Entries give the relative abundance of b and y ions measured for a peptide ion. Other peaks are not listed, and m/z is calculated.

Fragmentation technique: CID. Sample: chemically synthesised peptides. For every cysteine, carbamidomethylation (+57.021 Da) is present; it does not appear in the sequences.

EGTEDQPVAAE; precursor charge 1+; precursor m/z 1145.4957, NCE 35
    486.26:6498 y5
    614.31:1400 y6
    660.25:1800 b6
    729.34:200 y7
    757.30:300 b7
    856.37:4399 b8
    927.41:6699 b9
    959.43:600 y9
    998.44:9999 b10
    1016.45:200 y10

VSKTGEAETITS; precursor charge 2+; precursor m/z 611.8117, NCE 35
    187.11:200 b2
    207.10:600 y2
    315.20:200 b3
    416.25:500 b4
    421.23:9999 y4
    473.27:200 b5
    508.77:800 b10(2+)
    518.76:200 y10(2+)
    550.27:4399 y5
    559.29:2199 b11(2+)
    562.28:800 y11(2+)
    602.31:3200 b6
    621.31:1600 y6
    673.35:1999 b7
    802.39:7099 b8
    903.44:900 b9
    908.42:600 y9
    1016.53:2900 b10
    1036.52:400 y10

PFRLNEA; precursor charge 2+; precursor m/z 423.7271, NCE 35
    219.10:100 y2
    245.13:400 b2
    314.68:800 b5(2+)
    333.14:200 y3
    379.20:9999 b6(2+)
    401.23:1800 b3
    446.22:100 y4
    514.31:800 b4
    602.33:1700 y5
    628.36:1600 b5
    749.39:1600 y6
    757.40:700 b6

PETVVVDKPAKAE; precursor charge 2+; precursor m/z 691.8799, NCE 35
    219.10:300 y2
    227.10:1999 b2
    328.15:2700 b3
    347.19:900 y3
    379.71:200 y7(2+)
    418.23:200 y4
    427.22:3999 b4
    429.24:300 y8(2+)
    434.74:200 b8(2+)
    478.77:1899 y9(2+)
    515.28:4799 y5
    518.79:500 b10(2+)
    526.29:5097 b5
    528.31:1300 y10(2+)
    578.83:6801 y11(2+)
    582.83:8197 b11(2+)
    618.35:8300 b12(2+)
    625.36:8500 b6
    643.38:9999 y6
    740.38:3999 b7
    758.40:5898 y7
    857.47:9501 y8
    868.48:1800 b8
    956.54:8900 y9
    965.53:300 b9
    1036.57:1600 b10
    1055.61:2199 y10
    1156.66:3000 y11
    1164.66:500 b11
    1285.70:400 y12

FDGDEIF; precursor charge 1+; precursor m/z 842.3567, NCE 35
    263.10:300 b2
    320.12:200 b3
    408.21:100 y3
    435.15:1200 b4
    564.19:2199 b5
    580.26:100 y5
    677.28:9999 b6
    695.29:100 y6

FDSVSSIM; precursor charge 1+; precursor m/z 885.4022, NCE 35
    437.21:682 y4
    449.20:682 b4
    536.24:1590 b5
    623.27:2273 b6
    736.35:9999 b7

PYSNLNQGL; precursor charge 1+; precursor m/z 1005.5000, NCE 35
    317.18:316 y3
    348.16:632 b3
    431.22:1158 y4
    462.20:2420 b4
    544.31:1158 y5
    575.28:8212 b5
    658.35:1684 y6
    689.33:6000 b6
    745.38:1999 y7
    817.38:9999 b7
    874.41:5366 b8
    908.45:737 y8

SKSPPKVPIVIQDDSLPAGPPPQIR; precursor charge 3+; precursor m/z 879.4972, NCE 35
    354.21:200 y6(2+)
    466.77:1200 y9(2+)
    467.79:200 b9(2+)
    513.31:200 y4
    523.31:200 y10(2+)
    573.87:100 b11(2+)
    610.37:400 y5
    637.90:200 b12(2+)
    695.41:300 b13(2+)
    707.42:2099 y6
    724.44:200 b7
    745.88:200 y14(2+)
    752.92:500 b14(2+)
    764.44:1300 y7
    796.44:600 b15(2+)
    802.43:100 y15(2+)
    835.48:600 y8
    852.98:9999 b16(2+)
    901.51:200 b17(2+)
    932.53:7201 y9
    934.57:700 b9
    937.03:1600 b18(2+)
    957.03:500 y18(2+)
    965.54:3300 b19(2+)
    1014.06:3000 b20(2+)
    1033.64:200 b10
    1045.62:300 y10
    1062.59:200 b21(2+)
    1132.65:300 y11
    1146.72:200 b11
    1167.66:200 y22(2+)
    1175.14:200 b23(2+)
    1211.18:300 y23(2+)
    1231.69:600 b24(2+)
    1247.67:200 y12
    1362.70:200 y13
    1704.95:400 b16

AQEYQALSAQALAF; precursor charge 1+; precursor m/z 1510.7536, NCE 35
    620.34:200 y6
    707.37:200 y7
    804.39:500 b7
    820.46:100 y8
    891.42:1100 b8
    962.46:1700 b9
    1019.55:200 y10
    1090.52:1600 b10
    1161.55:4699 b11
    1274.64:7699 b12
    1311.66:300 y12
    1345.67:9999 b13